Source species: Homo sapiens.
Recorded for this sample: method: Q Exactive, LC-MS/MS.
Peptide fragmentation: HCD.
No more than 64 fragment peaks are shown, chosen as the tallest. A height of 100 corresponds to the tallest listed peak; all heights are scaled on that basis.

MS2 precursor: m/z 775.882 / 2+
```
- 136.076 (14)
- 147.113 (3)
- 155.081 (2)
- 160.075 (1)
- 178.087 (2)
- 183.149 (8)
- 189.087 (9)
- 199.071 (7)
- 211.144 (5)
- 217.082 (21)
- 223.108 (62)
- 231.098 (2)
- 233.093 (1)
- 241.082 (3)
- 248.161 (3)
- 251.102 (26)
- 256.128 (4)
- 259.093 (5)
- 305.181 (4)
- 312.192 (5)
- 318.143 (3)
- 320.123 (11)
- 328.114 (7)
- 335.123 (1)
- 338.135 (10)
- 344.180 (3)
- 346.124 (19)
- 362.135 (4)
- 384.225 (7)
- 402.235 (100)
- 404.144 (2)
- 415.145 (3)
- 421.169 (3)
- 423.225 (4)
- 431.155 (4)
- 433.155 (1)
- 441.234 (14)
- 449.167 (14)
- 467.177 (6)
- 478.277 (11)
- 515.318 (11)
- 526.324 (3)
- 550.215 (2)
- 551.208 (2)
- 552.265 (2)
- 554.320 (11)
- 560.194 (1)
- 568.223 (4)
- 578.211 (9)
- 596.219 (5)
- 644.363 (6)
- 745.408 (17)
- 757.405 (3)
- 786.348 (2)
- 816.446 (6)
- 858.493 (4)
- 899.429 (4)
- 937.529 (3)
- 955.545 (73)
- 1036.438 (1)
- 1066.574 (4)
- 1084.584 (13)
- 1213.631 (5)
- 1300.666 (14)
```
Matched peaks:
402.235  y4+
955.545  y9+
223.108  a2+
251.102  b2+
217.082  internal SE
346.124  internal SEE
745.408  y7+
1300.666  y12+
449.167  b4-H2O+
441.234  internal EPIT
136.076  immonium Y
1084.584  y10+
515.318  y5+
320.123  b3-H2O+
554.320  internal PITEI
478.277  y9++
338.135  b3+
578.211  b5-H2O+
189.087  internal SE-CO
183.149  internal PI-CO
328.114  internal SEE-H2O
384.225  y4-H2O+
199.071  internal SE-H2O
644.363  y6+
467.177  b4+
259.093  internal EE
211.144  internal PI
1213.631  y11+
596.219  b5+
312.192  internal PIT
256.128  internal PGT
858.493  y8+
1066.574  y10-H2O+
305.181  y3+
568.223  a5+
147.113  y1+
241.082  internal EE-H2O
344.180  internal ITE
248.161  y2+
937.529  y9-H2O+
231.098  internal TE
155.081  internal PG
1036.438  b9+
233.093  b2-H2O+
Sequence: SYSEEPITEIPGTK
Est. probability: 0.99
Competing matches: -
Bonds covered: 12 of 13
Organism: Homo sapiens
Precursor neutral mass: 1549.749 Da
Order not fixed by the main ion series: S1-Y2